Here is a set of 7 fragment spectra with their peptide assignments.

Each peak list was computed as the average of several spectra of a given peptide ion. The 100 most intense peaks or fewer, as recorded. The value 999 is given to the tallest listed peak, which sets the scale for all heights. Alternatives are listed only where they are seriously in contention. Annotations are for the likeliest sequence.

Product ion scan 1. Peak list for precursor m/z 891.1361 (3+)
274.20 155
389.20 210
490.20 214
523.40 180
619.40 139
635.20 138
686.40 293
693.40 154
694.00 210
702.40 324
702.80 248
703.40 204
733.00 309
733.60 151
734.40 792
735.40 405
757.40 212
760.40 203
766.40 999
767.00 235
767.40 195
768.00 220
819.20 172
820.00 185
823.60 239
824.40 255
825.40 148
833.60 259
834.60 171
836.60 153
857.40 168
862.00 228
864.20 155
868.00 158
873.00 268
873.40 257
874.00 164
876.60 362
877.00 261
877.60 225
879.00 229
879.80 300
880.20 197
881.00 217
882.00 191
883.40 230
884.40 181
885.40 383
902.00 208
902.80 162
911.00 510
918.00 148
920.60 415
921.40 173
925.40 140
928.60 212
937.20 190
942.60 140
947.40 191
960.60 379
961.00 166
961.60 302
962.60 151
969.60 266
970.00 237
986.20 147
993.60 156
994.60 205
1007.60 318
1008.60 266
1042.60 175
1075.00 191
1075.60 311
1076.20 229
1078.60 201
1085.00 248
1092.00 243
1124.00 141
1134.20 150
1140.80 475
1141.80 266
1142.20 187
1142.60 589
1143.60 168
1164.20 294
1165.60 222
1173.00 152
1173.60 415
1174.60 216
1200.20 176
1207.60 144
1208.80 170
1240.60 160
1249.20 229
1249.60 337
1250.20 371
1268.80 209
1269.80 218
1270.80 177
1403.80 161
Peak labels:
* 274.20 = y2 +VR
* 389.20 = y3 +D
* 619.40 = y5 +ET
* 734.40 = y6 +D
* 920.60 = y8 +SV
* 1007.60 = y9 +S
* 1207.60 = y11 +SL
* 1403.80 = y13 +PV
* 702.40 = y13++
* 766.40 = y14++ +Q
* 873.00 = y16++ +NV
* 937.20 = y17++ +Q
* 993.60 = y18++ +L
* 1173.60 = y21++ +PVY
* 523.40 = b5
* 1140.80 = b10
* 1268.80 = b11 +Q
* 733.00 = b13++ +PV
* 876.60 = b16++ +SLS
* 969.60 = b18++ +SV
* 1142.20 = b21++ +DET
* 1249.60 = b23++ +DV
* 960.60 = b18-H2O++
* 885.40 = precursor-H2O+++
* 735.40 = y6 isotope
* 921.40 = y8 isotope
* 1141.80 = b10 isotope
Best match: VVQPVYLQNVQPVSLSSVDETDVR (prob. 99%)
PTMs: none

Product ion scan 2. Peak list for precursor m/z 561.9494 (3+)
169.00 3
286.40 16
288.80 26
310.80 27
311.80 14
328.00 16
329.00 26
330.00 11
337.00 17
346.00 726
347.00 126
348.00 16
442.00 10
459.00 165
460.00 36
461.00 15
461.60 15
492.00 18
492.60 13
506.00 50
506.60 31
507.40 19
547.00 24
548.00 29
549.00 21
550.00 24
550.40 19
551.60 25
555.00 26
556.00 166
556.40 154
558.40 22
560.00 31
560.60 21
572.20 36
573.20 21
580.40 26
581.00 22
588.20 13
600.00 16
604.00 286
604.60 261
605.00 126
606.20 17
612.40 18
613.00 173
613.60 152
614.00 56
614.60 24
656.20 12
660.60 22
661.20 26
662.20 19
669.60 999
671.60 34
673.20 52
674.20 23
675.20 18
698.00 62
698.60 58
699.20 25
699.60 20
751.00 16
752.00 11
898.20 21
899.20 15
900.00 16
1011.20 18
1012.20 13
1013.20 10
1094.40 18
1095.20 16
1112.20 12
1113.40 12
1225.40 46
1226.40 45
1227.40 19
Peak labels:
* 346.00 = y3 +GNR
* 459.00 = y4 +L
* 572.20 = y5 +I
* 673.20 = y6 +T
* 898.20 = b8
* 506.00 = b9++ +I
* 1225.40 = b11 +TI
* 613.00 = b11++
* 669.60 = b12++ +L
* 329.00 = y3-NH3
* 548.00 = b5-H2O
* 604.00 = b11-H2O++
* 556.00 = precursor-H2O+++
* 460.00 = y4 isotope
* 674.20 = y6 isotope
* 899.20 = b8 isotope
* 1226.40 = b11 isotope
Best match: YGTDEGQFITILGNR (prob. 99%)
PTMs: none

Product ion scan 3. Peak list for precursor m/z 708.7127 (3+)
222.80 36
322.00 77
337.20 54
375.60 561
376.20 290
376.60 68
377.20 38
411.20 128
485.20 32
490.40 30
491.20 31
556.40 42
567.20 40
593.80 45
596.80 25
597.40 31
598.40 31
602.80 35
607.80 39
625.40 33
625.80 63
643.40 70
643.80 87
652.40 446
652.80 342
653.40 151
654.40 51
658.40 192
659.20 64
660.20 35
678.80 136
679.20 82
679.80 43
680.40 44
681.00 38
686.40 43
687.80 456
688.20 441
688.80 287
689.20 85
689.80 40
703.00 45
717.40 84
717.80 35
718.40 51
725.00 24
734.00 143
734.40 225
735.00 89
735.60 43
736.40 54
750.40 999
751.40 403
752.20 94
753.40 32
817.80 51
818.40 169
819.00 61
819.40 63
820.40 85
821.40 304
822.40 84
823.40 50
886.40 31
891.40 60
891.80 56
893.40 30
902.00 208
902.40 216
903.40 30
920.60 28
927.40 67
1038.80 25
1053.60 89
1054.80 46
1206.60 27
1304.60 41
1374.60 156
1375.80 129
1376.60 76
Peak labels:
* 485.20 = y5
* 556.40 = y6 +A
* 653.40 = y7 +P
* 750.40 = y8 +P
* 375.60 = y8++
* 821.40 = y9 +A
* 411.20 = y9++
* 920.60 = y10 +V
* 734.40 = y16++
* 818.40 = y18++ +PA
* 902.00 = y20++ +PA
* 658.40 = b7
* 602.80 = b13++
* 652.40 = b14++ +V
* 1374.60 = b15 +A
* 687.80 = b15++
* 736.40 = b16++ +P
* 820.40 = b18++ +PA
* 891.40 = b20++ +AA
* 593.80 = b13-H2O++
* 678.80 = b15-H2O++
* 643.80 = b14-H2O++ or b14-NH3++
* 654.40 = y7 isotope
* 751.40 = y8 isotope
* 822.40 = y9 isotope
Best match: SYAPAPAPPPPSAVAPPAAAAPR (prob. 90%)
PTMs: none

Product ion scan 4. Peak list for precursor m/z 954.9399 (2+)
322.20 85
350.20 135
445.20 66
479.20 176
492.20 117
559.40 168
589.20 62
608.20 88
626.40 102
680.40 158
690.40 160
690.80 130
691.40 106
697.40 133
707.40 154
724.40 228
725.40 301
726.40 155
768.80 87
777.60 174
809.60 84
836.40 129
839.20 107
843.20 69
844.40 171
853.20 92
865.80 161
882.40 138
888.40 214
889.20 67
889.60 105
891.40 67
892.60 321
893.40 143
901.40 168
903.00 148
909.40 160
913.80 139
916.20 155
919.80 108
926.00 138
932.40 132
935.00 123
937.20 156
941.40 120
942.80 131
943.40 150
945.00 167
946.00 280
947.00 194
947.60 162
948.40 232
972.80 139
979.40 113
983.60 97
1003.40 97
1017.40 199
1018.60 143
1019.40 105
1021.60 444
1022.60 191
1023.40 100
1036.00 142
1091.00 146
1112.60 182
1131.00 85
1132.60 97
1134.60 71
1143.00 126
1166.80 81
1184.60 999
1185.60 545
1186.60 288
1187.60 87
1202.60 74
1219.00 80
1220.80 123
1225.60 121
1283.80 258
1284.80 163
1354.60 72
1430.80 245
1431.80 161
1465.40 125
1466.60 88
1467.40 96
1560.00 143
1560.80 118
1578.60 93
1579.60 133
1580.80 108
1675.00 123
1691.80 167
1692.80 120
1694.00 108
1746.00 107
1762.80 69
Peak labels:
* 559.40 = y5
* 690.40 = y6 +M
* 777.60 = y7 +S
* 892.60 = y8 +D
* 1021.60 = y9 +E
* 1184.60 = y10 +Y
* 1283.80 = y11 +V
* 1430.80 = y12 +F
* 1746.00 = y14 +WE
* 350.20 = b2 +YW
* 479.20 = b3 +E
* 626.40 = b4 +F
* 725.40 = b5 +V
* 888.40 = b6 +Y
* 1017.40 = b7 +E
* 1132.60 = b8 +D
* 1578.60 = b12
* 1691.80 = b13 +I
* 1762.80 = b14 +A
* 608.20 = b4-H2O
* 707.40 = b5-H2O
* 1202.60 = b9-NH3
* 322.20 = a2
* 697.40 = a5
* 946.00 = precursor-H2O++
* 726.40 = b5 isotope
* 893.40 = y8 isotope
* 1018.60 = b7 isotope
* 1022.60 = y9 isotope
* 1185.60 = y10 isotope
* 1284.80 = y11 isotope
* 1431.80 = y12 isotope
* 1692.80 = b13 isotope
Best match: YWEFVYEDSMDLIAK (prob. 99%)
PTMs: none | Protein: Citrate synthase, mitochondrial (cs, Q7ZVY5) | Residues: 196-210

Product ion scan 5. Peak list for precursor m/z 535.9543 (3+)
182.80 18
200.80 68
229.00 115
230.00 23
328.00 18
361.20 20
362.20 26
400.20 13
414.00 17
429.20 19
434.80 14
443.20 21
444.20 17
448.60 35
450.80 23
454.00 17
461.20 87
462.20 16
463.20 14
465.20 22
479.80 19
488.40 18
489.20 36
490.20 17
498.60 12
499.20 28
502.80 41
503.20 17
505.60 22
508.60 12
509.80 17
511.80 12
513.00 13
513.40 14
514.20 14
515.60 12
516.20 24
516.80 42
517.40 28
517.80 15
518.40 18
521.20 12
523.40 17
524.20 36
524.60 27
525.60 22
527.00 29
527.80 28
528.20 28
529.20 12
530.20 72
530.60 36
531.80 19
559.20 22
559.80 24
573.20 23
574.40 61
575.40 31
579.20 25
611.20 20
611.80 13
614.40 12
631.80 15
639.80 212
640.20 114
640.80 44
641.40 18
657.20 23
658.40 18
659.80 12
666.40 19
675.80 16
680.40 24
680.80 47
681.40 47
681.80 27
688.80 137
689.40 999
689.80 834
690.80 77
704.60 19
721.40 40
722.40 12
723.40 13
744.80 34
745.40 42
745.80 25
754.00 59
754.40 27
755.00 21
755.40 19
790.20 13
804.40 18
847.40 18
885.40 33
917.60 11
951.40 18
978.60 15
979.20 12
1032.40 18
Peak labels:
* 362.20 = y3 +NTK
* 461.20 = y4 +V
* 574.40 = y5 +I
* 721.40 = y6 +F
* 361.20 = y6++
* 639.80 = y11++
* 689.40 = y12++ +V
* 754.00 = y13++ +E
* 229.00 = b2 +VE
* 885.40 = b8
* 516.80 = b9++ +F
* 462.20 = y4 isotope
* 575.40 = y5 isotope
* 722.40 = y6 isotope
Best match: VEVGKDQEFIVNTK (prob. 99%)
PTMs: none

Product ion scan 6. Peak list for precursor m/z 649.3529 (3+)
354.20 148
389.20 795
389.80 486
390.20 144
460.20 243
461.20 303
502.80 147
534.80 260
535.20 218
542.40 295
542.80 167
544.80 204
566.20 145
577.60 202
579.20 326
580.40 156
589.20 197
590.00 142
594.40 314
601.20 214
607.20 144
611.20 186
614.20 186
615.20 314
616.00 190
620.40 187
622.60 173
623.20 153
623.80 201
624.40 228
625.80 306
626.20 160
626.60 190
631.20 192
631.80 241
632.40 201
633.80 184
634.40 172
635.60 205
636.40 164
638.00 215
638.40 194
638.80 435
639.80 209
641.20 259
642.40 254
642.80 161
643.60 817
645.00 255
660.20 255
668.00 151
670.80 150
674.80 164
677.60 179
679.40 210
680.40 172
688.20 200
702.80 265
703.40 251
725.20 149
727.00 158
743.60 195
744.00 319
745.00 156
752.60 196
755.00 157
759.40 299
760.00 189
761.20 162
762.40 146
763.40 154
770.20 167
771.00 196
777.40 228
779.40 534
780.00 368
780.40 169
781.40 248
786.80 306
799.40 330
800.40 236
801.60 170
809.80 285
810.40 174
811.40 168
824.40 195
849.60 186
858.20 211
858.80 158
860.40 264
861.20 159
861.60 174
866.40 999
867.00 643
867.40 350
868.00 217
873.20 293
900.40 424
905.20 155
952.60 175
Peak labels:
* 389.20 = y3 +NQK
* 460.20 = y4 +A
* 589.20 = y5 +E
* 660.20 = y6 +A
* 860.40 = y8 +AE
* 623.80 = y12++
* 702.80 = y14++ +TG
* 759.40 = y15++ +L
* 866.40 = y17++ +LT
* 542.40 = b5
* 799.40 = b8 +TGV
* 579.20 = b12++
* 679.40 = b14++ +EA
* 744.00 = b15++ +E
* 779.40 = b16++ +A
* 900.40 = b18++ +NQ
Best match: TLLTLTGVSTVAEAEANQK (prob. 99%)
PTMs: none

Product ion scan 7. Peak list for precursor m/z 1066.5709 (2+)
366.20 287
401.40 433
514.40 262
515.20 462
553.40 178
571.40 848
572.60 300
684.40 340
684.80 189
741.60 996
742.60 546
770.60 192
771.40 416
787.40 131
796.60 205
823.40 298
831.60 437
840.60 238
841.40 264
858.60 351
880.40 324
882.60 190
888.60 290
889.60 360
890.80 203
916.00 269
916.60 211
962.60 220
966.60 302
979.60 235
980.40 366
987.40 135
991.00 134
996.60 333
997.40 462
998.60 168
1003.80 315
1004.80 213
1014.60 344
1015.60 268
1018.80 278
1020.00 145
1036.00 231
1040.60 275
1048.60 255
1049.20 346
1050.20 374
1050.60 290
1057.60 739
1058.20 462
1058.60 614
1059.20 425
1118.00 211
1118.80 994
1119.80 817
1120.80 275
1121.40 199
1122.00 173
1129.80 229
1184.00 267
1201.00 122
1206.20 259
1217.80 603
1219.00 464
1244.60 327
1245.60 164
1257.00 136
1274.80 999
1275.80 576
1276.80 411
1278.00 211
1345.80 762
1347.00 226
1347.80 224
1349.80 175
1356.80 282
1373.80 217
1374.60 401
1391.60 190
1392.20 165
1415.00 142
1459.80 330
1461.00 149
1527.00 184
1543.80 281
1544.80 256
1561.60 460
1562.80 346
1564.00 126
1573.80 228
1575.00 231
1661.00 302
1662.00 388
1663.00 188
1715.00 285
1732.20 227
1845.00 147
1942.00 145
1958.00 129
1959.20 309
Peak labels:
* 401.40 = y3 +LLR
* 514.40 = y4 +L
* 571.40 = y5 +G
* 741.60 = y7 +GL
* 888.60 = y8 +F
* 1003.80 = y9 +D
* 1118.80 = y10 +D
* 1217.80 = y11 +V
* 1274.80 = y12 +G
* 1345.80 = y13 +A
* 1459.80 = y14 +N
* 1573.80 = y15 +N
* 1661.00 = y16 +S
* 916.00 = y18++ +AV
* 966.60 = y19++ +T
* 787.40 = b8
* 858.60 = b9 +A
* 1014.60 = b11 +GV
* 1244.60 = b13 +DD
* 1391.60 = b14 +F
* 1845.00 = b19
* 1958.00 = b20 +L
* 553.40 = y5-H2O
* 770.60 = b8-NH3
* 840.60 = b9-H2O
* 841.40 = b9-NH3
* 996.60 = b11-H2O
* 1373.80 = b14-H2O
* 1543.80 = b16-H2O
* 1715.00 = b18-NH3
* 1057.60 = precursor-H2O++
* 572.60 = y5 isotope
* 742.60 = y7 isotope
* 1004.80 = y9 isotope
* 1015.60 = b11 isotope
* 1119.80 = y10 isotope
* 1219.00 = y11 isotope
* 1245.60 = b13 isotope
* 1275.80 = y12 isotope
* 1347.00 = y13 isotope
* 1461.00 = y14 isotope
* 1575.00 = y15 isotope
* 1662.00 = y16 isotope
Best match: SLTAVSNNAGVDDFGLGLLLR (prob. 99%)
PTMs: none

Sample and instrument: The specimen is from Danio rerio. Peptide fragmentation: CID. Fragment masses are of low resolution, good to about 0.5 m/z.